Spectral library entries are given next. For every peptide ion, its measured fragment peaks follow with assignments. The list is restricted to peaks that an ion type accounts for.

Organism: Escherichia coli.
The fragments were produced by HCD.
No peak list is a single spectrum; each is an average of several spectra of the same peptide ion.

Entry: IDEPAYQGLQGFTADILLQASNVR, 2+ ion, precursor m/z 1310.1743
332.162	21	internal PAY
460.221	28	internal PAYQ
475.265	20	y4
546.299	38	y5
674.359	54	y6
689.318	18	b6
787.447	45	y7
817.378	19	b7
874.398	17	b8
900.539	40	y8
1013.624	34	y9
1128.638	34	y10
1131.597	24	y21++
1199.684	27	y11
1300.715	47	y12
1447.768	22	y13
1504.812	100	y14
1615.838	18	y15-NH3
1632.871	61	y15
1802.974	88	y17
1931.058	34	y18
Confidence: near certain, 99%